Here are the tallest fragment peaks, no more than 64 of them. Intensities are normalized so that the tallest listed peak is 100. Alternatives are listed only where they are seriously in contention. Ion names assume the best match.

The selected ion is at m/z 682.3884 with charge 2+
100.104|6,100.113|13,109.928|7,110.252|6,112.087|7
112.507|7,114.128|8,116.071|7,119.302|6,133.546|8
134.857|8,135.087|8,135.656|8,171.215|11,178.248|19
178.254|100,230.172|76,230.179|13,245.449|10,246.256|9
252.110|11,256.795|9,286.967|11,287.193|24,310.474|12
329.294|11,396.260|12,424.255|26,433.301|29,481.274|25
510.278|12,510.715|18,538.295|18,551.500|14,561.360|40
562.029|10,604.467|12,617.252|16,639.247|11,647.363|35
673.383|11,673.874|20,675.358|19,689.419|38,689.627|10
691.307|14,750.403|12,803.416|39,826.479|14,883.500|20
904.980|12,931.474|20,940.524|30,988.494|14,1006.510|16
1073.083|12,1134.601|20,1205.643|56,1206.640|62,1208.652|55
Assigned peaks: 433.301 y2 +GK(tmt), 561.360 y3 +Q, 689.419 y4 +Q, 826.479 y5 +H, 883.500 y6 +G, 940.524 y7 +G, 287.193 b1 +(tmt)-G, 424.255 b2 +H, 481.274 b3 +G, 538.295 b4 +G, 675.358 b5 +H, 803.416 b6 +Q, 931.474 b7 +Q, 988.494 b8 +G, 396.260 a2, 647.363 a5, 673.383 prec-H2O 2+, 673.874 prec-NH3 2+, 252.110 int HGG, 230.172 cleaved tag
Suggested sequence: (tmt)-GHGGHQQGK(tmt)
Probability correct: 99%
Formula: C52[13C]8H96N18[15N]2O16
Error: +7.3 ppm
Bonds covered: 8 of 8
Protein match: Precorrin-3B C17-methyltransferase (Dhaf_1300, B8G238)
Residues: 4-12
Residues the ladder does not order: none

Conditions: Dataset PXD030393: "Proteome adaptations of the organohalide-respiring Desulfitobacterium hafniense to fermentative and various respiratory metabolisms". The sample analysed here came from Desulfitobacterium hafniense DCB-2. The protease used was trypsin. The fragmentation method was HCD, and the measurements were made on Orbitrap Fusion Lumos.